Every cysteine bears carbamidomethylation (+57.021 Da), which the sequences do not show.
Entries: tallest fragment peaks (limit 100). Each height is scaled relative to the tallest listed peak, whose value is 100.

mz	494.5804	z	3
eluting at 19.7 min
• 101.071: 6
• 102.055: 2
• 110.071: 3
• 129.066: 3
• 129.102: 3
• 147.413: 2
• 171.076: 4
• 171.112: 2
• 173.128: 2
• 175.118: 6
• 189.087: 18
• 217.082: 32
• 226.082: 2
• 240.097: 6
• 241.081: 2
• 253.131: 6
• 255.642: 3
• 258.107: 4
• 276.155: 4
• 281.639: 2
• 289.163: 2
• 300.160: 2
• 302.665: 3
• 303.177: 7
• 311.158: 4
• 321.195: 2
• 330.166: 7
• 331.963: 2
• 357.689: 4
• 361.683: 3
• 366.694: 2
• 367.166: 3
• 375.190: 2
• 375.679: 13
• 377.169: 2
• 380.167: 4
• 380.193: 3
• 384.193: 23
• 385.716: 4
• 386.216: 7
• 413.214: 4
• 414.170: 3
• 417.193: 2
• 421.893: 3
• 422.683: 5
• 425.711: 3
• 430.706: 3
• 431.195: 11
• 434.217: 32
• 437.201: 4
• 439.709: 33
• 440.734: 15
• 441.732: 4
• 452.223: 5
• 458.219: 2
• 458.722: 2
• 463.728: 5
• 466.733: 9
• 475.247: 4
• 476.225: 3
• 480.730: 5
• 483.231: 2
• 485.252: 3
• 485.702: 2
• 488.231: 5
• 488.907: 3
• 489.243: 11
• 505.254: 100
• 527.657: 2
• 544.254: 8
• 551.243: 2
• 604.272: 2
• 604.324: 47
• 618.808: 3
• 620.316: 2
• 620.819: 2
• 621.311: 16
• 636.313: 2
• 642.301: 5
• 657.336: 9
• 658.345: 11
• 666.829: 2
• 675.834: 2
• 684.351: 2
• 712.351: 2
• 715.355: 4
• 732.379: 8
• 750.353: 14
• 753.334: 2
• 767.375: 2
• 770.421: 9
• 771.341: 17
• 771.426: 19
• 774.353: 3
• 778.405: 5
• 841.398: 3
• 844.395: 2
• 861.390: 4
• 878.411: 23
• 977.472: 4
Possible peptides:
1) NQHLQEQVAMQR - confident, 99%
Formula: C60H100N22O20S
Calculated monoisotopic mass: 1480.7205 Da
Order not fixed by the main ion series: L4-Q5
Peak assignments:
175.118	y1
303.177	y2
434.217	y3
505.254	y4
253.131	y4++
604.324	y5
302.665	y5++
732.379	y6
366.694	y6++
620.316	y10++
684.351	y11++
380.167	b3
621.311	b5
311.158	b5++
750.353	b6
375.679	b6++
878.411	b7
439.709	b7++
977.472	b8
489.243	b8++
417.193	y3-NH3
488.231	y4-NH3
715.355	y6-NH3
844.395	y7-NH3
675.834	y11-NH3++
226.082	b2-NH3
476.225	b4-NH3
367.166	b6-NH3++
861.390	b7-NH3
430.706	b7-H2O++
431.195	b7-NH3++
480.730	b8-NH3++
488.907	parent-NH3+++
171.112	internal-VA
240.097	internal-QE-H2O
258.107	internal-QE
101.071	Imm-Q
102.055	Imm-E
110.071	Imm-H
620.819	y10++ isotope

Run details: Sample conditions: run type: standard. How were the ions fragmented? By HCD. Source: synthetic peptides.